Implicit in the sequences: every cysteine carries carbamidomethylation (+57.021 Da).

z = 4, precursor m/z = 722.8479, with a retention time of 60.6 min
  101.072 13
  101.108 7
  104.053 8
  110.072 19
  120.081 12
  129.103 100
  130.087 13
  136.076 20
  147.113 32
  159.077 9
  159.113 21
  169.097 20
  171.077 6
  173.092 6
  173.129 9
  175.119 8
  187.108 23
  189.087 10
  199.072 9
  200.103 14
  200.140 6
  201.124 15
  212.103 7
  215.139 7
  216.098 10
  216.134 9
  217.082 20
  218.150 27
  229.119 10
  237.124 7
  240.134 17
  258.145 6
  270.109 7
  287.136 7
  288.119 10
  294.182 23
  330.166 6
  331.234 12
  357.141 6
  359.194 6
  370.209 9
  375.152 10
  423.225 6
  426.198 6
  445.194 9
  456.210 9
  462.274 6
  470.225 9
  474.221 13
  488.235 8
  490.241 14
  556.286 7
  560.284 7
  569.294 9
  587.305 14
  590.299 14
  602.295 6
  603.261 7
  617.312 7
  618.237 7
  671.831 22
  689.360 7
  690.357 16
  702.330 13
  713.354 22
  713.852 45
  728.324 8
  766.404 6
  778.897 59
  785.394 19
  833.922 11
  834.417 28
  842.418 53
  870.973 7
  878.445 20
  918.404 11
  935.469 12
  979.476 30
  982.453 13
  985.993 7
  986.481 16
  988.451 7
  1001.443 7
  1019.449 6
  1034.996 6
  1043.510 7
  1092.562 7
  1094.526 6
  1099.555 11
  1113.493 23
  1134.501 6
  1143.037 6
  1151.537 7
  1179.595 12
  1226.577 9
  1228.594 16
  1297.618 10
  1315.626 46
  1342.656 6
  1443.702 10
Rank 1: VSATDLDTDTNAQITYSLHGPGAHEFK
P(correct): 0.99
Chemical formula: C125H190N34O45
Calculated monoisotopic mass: 2887.3624 Da
Protein's organism: Homo sapiens
Neutral mass: 2887.362 Da
Residues the ladder does not order: V1-S2, A12-Q13, P21-A23
Annotated peaks: imm. Q (101.072), imm. K (101.108), imm. H (110.072), imm. F (120.081), y1-H2O (129.103), y1-NH3 (130.087), imm. Y (136.076), y1 (147.113), internal SA (159.077), a2 (159.113), b2-H2O (169.097), internal AT (173.092), internal SL-CO (173.129), b2 (187.108), internal TD-CO (189.087), internal TD-H2O (199.072), internal AQ (200.103), internal SL (201.124), internal GPG (212.103), internal IT (215.139), internal TN (216.098), internal TD (217.082), internal DL (229.119), b3-H2O (240.134), b3 (258.145), internal ATD-H2O (270.109), internal TNA (287.136), internal ATD (288.119), y2 (294.182), internal TDL (330.166), b4 (359.194), internal SATD (375.152), y3 (423.225), internal TDLD (445.194), b5-H2O (456.210), b5 (474.221), y9++ (490.241), y4 (560.284), b6-H2O (569.294), b6 (587.305), y11++ (590.299), y12++ (671.831), b7 (702.330), y13-H2O++ (713.354), y14++ (778.897), y7 (785.394), y15-H2O++ (833.922), y15-NH3++ (834.417), y8 (842.418), y16++ (878.445), b9 (918.404), y17++ (935.469), y9 (979.476), y18++ (985.993), b10-H2O (1001.443), b10 (1019.449), y19-NH3++ (1034.996), y19++ (1043.510), y10 (1092.562), y21-NH3++ (1143.037), y21++ (1151.537), y11 (1179.595), y12 (1342.656), y13 (1443.702)

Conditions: Taxonomy: Homo sapiens. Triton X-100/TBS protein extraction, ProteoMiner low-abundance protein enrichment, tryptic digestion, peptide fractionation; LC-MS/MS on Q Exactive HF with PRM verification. Sample details: material: bladder tissue; method: LC-MS/MS, Q Exactive HF. enzyme=trypsin. Method used for fragmentation: HCD.